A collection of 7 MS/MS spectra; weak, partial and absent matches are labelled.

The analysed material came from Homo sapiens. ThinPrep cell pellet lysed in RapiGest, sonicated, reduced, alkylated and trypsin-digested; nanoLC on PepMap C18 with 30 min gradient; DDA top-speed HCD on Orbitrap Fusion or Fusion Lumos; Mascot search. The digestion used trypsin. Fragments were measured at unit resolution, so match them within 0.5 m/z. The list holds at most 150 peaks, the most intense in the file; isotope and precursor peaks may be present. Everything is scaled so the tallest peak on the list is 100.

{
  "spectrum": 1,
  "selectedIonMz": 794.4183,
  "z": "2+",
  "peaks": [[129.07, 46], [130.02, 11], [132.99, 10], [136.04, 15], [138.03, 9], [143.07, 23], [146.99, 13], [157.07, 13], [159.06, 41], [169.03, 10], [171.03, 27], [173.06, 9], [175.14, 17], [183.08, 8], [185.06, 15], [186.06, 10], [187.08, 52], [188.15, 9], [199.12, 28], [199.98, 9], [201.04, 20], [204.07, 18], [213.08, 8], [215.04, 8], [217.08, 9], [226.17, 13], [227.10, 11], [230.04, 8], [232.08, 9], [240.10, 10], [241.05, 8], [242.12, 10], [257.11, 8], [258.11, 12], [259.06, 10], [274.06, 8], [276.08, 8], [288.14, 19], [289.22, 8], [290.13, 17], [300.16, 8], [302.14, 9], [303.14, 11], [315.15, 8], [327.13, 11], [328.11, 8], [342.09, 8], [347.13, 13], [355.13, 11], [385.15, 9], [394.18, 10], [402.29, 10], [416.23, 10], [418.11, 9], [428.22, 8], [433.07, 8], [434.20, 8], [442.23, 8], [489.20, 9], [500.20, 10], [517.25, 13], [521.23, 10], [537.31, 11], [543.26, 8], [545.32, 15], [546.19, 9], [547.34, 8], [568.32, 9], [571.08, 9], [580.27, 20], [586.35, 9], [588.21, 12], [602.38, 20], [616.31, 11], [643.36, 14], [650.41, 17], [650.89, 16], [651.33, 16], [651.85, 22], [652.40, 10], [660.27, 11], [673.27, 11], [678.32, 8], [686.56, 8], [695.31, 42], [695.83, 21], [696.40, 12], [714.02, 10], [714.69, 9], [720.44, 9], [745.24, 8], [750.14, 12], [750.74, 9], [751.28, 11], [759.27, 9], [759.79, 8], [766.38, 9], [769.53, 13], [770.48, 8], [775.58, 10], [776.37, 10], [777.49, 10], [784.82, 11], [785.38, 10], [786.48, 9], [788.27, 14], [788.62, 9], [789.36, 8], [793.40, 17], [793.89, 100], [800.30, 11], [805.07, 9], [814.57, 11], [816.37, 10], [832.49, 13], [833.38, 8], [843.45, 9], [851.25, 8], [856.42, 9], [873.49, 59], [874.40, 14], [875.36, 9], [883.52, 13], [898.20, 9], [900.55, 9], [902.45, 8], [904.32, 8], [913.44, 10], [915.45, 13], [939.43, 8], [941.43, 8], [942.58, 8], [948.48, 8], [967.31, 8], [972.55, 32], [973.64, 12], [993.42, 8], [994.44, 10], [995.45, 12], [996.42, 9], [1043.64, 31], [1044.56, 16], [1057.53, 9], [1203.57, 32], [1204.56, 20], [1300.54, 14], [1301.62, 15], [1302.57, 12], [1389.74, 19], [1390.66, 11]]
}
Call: VVWC(cam)AVGE(me)QELRK - fairly high
Assigned peaks:
- y2 +RK, 303.14
- y3 +L, 416.23
- y6 +E(me)QE, 816.37
- y7 +G, 873.49
- y8 +V, 972.55
- y9 +A, 1043.64
- y10 +C(cam), 1203.57
- y10++, 602.38
- y11 +W, 1389.74
- y11++, 695.31
- b2 +VV, 199.12
- b3 +W, 385.15
- b5 +C(cam)A, 616.31
- b8 +VGE(me), 915.45
- y1-H2O, 129.07
- y7-NH3, 856.42
- a2, 171.03
- a4, 517.25
- y4 or b4, 545.32
- p-H2O++, 785.38
- W immonium, 159.06
- y7 isotope, 874.40
- y8 isotope, 973.64
- y9 isotope, 1044.56
- y10 isotope, 1204.56
- y11 isotope, 1390.66

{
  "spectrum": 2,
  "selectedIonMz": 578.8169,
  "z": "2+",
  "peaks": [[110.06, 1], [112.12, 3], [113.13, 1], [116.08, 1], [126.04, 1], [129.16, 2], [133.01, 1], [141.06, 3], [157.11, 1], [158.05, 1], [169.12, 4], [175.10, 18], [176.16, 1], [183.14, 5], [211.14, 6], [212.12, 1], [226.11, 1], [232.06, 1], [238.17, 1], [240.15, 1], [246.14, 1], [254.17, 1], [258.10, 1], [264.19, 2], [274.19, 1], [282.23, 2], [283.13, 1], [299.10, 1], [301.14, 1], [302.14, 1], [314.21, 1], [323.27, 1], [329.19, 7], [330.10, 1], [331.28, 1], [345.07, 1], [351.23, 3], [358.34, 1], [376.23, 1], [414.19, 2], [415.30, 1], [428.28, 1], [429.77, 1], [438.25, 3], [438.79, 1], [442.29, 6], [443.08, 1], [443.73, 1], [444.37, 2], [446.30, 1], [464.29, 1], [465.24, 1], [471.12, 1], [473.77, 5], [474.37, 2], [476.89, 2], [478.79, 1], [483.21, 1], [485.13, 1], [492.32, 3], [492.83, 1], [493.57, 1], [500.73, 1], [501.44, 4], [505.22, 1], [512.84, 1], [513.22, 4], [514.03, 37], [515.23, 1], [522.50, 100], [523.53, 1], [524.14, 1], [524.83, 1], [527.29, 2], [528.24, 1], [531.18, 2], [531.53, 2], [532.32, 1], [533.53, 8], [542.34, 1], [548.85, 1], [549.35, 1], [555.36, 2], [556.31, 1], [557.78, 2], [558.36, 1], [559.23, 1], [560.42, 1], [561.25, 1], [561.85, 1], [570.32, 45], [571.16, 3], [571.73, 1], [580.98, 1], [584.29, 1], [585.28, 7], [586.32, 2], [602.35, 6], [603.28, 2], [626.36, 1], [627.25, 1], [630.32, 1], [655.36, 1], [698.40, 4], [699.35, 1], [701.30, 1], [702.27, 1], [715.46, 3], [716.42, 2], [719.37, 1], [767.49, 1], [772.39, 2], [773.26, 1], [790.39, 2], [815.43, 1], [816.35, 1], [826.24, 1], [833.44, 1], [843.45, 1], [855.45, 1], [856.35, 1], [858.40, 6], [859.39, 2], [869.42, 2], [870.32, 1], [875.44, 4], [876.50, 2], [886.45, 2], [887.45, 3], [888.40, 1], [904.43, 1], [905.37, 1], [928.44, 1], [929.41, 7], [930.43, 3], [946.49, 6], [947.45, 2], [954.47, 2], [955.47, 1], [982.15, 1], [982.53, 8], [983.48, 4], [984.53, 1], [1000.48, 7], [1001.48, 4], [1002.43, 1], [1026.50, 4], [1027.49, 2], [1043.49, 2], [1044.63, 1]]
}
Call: IPAC(cam)IAGE(me)RR - low; IPAC(cam)IAGER(me)R - very low
Assigned peaks for the leading candidate:
- y1 +R, 175.10
- y5, 602.35
- y6 +I, 715.46
- y7 +C(cam), 875.44
- y7++, 438.25
- y8 +A, 946.49
- y8++, 473.77
- y9 +P, 1043.49
- y9++, 522.50
- b2 +IP, 211.14
- b3 +A, 282.23
- b4 +C(cam), 442.29
- b9, 982.53
- y5-NH3, 585.28
- y6-NH3, 698.40
- y7-NH3, 858.40
- y8-NH3, 929.41
- y9-NH3, 1026.50
- a2, 183.14
- a5, 527.29
- y5-NH3 isotope, 586.32
- y5 isotope, 603.28
- y6-NH3 isotope, 699.35
- y6 isotope, 716.42
- y7-NH3 isotope, 859.39
- y7 isotope, 876.50
- y8-NH3 isotope, 930.43
- y8 isotope, 947.45
- b9 isotope, 983.48
- y9-NH3 isotope, 1027.49
- y9 isotope, 1044.63

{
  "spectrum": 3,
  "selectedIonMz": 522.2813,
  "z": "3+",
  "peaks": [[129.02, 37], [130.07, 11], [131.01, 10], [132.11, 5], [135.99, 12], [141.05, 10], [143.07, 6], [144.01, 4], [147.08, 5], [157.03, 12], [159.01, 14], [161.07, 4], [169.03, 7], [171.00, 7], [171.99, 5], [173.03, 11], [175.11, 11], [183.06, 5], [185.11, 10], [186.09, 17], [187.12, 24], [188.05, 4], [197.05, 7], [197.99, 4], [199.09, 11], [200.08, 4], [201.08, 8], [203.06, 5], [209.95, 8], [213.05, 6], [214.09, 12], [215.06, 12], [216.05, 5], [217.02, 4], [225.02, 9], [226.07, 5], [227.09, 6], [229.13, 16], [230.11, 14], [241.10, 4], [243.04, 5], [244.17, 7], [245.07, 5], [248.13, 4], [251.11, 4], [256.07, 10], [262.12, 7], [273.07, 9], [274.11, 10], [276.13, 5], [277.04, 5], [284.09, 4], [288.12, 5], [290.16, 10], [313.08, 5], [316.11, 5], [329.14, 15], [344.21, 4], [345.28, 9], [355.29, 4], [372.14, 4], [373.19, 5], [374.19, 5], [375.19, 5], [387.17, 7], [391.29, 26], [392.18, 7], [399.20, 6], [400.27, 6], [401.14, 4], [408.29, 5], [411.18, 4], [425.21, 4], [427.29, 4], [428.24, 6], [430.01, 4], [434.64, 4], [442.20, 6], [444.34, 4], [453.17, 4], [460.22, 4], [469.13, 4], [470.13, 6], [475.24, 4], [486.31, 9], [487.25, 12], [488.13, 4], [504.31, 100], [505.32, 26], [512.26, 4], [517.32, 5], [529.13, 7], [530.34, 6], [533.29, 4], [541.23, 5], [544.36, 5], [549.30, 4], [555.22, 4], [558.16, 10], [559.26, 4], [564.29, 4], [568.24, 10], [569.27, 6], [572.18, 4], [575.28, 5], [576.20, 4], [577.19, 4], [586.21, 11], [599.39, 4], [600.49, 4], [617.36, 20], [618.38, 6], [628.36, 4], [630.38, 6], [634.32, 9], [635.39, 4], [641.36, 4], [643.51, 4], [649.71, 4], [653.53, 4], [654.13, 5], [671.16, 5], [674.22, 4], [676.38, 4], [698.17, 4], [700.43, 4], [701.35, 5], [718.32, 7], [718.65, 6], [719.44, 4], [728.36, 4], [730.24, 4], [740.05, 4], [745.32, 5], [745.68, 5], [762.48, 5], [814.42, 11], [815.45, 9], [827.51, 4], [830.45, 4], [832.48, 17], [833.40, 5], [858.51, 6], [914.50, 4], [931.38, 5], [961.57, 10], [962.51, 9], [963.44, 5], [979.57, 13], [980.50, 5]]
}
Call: GTDVNVFNTILTTR(me) - medium
Assigned peaks:
- y2 +TR(me), 290.16
- y3 +T, 391.29
- y4 +L, 504.31
- y5 +I, 617.36
- y7 +NT, 832.48
- y8 +F, 979.57
- b2 +GT, 159.01
- b3 +D, 274.11
- b5 +VN, 487.25
- b6 +V, 586.21
- y4-H2O, 486.31
- y8-H2O, 961.57
- b2-H2O, 141.05
- b3-H2O, 256.07
- b6-H2O, 568.24
- y3 isotope, 392.18
- b5 isotope, 488.13
- y4 isotope, 505.32
- y5 isotope, 618.38
- y7 isotope, 833.40
- y8 isotope, 980.50

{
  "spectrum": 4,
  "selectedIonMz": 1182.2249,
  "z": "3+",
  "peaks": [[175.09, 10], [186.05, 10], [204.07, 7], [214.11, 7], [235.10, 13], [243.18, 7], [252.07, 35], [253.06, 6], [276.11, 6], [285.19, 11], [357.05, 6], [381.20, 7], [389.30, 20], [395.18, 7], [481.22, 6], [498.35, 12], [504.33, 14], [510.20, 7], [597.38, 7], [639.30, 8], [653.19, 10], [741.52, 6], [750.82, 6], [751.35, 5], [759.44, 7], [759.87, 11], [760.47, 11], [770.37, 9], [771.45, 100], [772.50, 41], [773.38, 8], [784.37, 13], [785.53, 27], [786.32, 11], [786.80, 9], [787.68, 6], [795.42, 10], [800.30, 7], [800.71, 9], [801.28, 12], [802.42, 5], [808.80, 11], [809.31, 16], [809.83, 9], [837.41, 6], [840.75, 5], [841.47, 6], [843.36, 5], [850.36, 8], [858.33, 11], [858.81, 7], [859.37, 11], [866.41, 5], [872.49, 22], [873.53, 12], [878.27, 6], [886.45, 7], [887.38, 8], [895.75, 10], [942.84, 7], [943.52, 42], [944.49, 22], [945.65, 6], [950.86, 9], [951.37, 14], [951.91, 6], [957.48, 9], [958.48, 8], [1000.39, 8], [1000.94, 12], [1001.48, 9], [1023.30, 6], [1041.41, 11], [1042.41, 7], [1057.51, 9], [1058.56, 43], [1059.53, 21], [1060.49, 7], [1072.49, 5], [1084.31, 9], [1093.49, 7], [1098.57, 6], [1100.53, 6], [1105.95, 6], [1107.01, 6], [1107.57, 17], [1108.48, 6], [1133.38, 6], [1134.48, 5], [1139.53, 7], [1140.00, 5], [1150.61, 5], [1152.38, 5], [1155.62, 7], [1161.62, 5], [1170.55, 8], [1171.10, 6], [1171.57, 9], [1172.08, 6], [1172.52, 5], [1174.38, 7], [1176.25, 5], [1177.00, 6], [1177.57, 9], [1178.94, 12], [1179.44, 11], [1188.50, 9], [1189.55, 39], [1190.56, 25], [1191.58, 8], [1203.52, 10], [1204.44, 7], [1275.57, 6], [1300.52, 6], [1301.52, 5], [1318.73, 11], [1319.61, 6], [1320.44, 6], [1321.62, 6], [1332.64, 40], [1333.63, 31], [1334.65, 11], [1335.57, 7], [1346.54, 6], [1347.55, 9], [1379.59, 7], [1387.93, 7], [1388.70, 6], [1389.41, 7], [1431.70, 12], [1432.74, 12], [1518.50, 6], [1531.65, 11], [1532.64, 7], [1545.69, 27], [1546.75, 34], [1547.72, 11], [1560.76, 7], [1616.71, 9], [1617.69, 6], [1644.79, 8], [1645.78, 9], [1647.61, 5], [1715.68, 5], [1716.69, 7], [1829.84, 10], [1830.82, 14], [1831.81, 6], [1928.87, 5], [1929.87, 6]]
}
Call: NHEEE(me)MKEFSNQVVGQVNVE(me)MDATPGIDLTR - low; NHEEEMKE(me)FSNQVVGQVNVE(me)MDATPGIDLTR - very low; NHE(me)EEMKEFSNQVVGQVNVE(me)MDATPGIDLTR - very low; NHEE(me)EMKEFSNQVVGQVNVE(me)MDATPGIDLTR - very low
Assigned peaks for the leading candidate:
- y1 +R, 175.09
- y2 +T, 276.11
- y3 +L, 389.30
- y4 +D, 504.33
- y7 +PGI, 771.45
- y8 +T, 872.49
- y9 +A, 943.52
- y10 +D, 1058.56
- y11 +M, 1189.55
- y12 +E(me), 1332.64
- y13 +V, 1431.70
- y14 +N, 1545.69
- y15 +V, 1644.79
- y17 +GQ, 1829.84
- y22++, 1179.44
- y27++, 1518.50
- b2 +NH, 252.07
- b3 +E, 381.20
- b4 +E, 510.20
- b5 +E(me), 653.19
- b6 +M, 784.37
- b8 +KE, 1041.41
- b9 +F, 1188.50
- b10 +S, 1275.57
- b12++ +NQ, 759.44
- b13 +V, 1616.71
- b13++, 808.80
- b14++ +V, 858.33
- b16++ +GQ, 951.37
- b17++ +V, 1000.94
- b18++ +N, 1057.51
- b19++ +V, 1107.01
- b2-NH3, 235.10
- b15++ or y16++, 887.38
- y11-H2O or b9-NH3, 1171.57
- y7 isotope, 772.50
- y8 isotope, 873.53
- y9 isotope, 944.49
- b8 isotope, 1042.41
- y10 isotope, 1059.53
- y11 isotope, 1190.56
- y12 isotope, 1333.63
- y13 isotope, 1432.74
- b13 isotope, 1617.69
- y15 isotope, 1645.78
- y17 isotope, 1830.82

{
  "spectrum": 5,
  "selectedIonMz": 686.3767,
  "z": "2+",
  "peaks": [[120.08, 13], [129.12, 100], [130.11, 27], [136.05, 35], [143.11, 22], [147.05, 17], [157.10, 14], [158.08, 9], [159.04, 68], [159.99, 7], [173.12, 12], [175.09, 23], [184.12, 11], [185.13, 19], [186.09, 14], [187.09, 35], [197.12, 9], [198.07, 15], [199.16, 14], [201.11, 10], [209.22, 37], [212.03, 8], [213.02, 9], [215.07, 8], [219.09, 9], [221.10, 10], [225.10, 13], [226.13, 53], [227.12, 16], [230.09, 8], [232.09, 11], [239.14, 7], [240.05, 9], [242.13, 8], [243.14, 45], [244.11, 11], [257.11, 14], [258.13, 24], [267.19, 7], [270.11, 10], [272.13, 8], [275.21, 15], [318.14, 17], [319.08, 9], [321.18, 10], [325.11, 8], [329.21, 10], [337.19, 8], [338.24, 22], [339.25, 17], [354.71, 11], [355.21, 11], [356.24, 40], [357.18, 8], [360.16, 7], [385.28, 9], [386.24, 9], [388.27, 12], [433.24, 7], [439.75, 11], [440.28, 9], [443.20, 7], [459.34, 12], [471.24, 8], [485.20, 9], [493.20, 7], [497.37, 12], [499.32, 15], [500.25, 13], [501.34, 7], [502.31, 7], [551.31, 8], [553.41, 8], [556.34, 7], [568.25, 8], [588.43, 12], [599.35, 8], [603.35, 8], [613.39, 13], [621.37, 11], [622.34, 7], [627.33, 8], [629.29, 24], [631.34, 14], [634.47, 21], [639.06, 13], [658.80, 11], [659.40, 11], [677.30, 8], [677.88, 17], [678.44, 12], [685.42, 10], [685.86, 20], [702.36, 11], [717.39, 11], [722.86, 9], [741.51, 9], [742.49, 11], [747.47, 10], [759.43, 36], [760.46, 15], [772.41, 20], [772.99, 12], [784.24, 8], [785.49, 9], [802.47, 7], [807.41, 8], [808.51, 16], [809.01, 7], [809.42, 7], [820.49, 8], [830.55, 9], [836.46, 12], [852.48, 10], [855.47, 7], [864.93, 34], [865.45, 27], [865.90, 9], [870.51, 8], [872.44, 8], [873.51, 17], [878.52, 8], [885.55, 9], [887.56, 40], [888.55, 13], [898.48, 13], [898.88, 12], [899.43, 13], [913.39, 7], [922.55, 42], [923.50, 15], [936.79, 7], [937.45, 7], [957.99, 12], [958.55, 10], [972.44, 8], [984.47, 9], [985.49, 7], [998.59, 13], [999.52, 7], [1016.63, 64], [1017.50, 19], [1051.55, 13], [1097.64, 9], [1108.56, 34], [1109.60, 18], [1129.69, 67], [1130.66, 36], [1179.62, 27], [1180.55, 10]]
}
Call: not identified

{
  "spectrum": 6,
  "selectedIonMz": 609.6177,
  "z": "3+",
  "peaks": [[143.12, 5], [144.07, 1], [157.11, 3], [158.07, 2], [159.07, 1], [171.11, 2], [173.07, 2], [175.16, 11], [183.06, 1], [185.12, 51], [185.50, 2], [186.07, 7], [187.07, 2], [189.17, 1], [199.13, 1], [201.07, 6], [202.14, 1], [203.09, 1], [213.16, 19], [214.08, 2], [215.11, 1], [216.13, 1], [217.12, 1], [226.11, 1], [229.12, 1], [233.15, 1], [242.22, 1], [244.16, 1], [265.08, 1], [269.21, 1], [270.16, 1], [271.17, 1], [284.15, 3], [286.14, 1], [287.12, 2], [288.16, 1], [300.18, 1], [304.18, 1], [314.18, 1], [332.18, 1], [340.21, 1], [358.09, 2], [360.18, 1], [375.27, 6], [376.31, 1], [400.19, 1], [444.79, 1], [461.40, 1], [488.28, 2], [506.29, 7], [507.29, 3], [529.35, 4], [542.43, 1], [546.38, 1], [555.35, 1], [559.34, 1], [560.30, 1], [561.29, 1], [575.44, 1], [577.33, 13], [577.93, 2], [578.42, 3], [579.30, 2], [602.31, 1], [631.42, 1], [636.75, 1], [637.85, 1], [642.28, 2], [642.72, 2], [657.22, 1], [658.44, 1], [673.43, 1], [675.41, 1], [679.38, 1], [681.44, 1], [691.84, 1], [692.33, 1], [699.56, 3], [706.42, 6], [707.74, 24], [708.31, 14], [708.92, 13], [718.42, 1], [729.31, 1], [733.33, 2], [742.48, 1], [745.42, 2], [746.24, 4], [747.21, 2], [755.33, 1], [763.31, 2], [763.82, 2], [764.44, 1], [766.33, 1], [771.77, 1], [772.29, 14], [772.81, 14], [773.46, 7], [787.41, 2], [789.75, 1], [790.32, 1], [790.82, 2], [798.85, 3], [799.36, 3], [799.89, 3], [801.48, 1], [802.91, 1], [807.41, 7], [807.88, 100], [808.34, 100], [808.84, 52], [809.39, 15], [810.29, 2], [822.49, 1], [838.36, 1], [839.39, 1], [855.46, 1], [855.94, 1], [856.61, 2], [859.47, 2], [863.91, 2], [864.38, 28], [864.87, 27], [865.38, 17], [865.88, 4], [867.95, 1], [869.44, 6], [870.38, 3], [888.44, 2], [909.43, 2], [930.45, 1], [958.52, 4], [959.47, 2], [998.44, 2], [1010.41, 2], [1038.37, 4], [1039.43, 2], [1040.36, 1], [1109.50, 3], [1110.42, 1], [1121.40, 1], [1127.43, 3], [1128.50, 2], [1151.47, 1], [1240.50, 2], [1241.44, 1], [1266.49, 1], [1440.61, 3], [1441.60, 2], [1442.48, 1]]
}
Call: VLAEMREQ(deam)YEAMAER - high
Assigned peaks:
- y1 +R, 175.16
- y3 +AE, 375.27
- y4 +M, 506.29
- y5 +A, 577.33
- y6 +E, 706.42
- y7 +Y, 869.44
- y9 +EQ(deam), 1127.43
- y10++ +R, 642.28
- y11++ +M, 707.74
- y12++ +E, 772.29
- y13++ +A, 807.88
- y14++ +L, 864.38
- b2 +VL, 213.16
- b3 +A, 284.15
- b8, 958.52
- y1-H2O, 157.11
- y4-H2O, 488.28
- y9-H2O, 1109.50
- y13-H2O++, 798.85
- a2, 185.12
- y3 isotope, 376.31
- y4 isotope, 507.29
- y7 isotope, 870.38
- b8 isotope, 959.47
- y9-H2O isotope, 1110.42
- y9 isotope, 1128.50

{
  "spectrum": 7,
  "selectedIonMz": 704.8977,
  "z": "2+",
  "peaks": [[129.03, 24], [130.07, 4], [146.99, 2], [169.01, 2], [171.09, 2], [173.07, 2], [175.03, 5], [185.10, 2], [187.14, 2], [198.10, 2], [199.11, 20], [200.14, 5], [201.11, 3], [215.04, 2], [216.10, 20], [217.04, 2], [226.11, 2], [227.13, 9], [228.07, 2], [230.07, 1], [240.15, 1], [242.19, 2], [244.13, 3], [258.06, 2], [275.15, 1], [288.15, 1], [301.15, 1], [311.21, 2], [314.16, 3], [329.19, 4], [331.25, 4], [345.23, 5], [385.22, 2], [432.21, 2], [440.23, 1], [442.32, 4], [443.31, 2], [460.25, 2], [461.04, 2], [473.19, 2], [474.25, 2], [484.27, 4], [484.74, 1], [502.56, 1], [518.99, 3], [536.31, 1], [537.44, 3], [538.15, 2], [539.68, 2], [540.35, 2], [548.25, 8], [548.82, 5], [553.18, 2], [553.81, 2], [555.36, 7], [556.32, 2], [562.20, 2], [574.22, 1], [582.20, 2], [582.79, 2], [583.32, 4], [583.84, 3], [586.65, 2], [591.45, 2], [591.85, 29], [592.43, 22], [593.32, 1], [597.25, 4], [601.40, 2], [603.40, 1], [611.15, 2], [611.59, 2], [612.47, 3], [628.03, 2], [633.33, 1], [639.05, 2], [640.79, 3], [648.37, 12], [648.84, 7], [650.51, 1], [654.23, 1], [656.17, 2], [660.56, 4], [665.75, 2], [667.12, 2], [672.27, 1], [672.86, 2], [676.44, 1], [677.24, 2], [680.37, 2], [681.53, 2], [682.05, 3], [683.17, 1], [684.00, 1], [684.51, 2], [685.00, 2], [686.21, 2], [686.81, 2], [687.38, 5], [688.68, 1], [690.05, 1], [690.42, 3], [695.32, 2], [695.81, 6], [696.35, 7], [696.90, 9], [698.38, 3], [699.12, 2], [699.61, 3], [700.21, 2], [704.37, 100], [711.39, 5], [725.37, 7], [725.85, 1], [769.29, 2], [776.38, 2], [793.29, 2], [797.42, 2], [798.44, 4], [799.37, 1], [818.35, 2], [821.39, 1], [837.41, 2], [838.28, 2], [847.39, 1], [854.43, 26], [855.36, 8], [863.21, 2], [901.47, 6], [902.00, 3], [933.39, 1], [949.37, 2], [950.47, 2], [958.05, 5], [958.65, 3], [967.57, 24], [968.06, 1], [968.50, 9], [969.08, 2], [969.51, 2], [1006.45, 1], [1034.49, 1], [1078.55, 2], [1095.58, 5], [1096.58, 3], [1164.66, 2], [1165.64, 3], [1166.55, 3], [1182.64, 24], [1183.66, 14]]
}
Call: IISKIE(me)NHEGVR - medium; IISKIENHE(me)GVR - very low
Assigned peaks for the leading candidate:
- y1 +R, 175.03
- y3 +GV, 331.25
- y4 +E, 460.25
- y5 +H, 597.25
- y6 +N, 711.39
- y7 +E(me), 854.43
- y8 +I, 967.57
- y8++, 484.27
- y9 +K, 1095.58
- y9++, 548.25
- y10 +S, 1182.64
- y10++, 591.85
- y11++ +I, 648.37
- b2 +II, 227.13
- b4 +SK, 442.32
- b5 +I, 555.36
- b6 +E(me), 698.38
- y7-NH3, 837.41
- y10-H2O, 1164.66
- y10-NH3, 1165.64
- b5-H2O, 537.44
- b6-NH3, 681.53
- a2, 199.11
- p-H2O++, 695.81
- b4 isotope, 443.31
- b5 isotope, 556.32
- y7 isotope, 855.36
- y9 isotope, 1096.58
- y10-NH3 isotope, 1166.55
- y10 isotope, 1183.66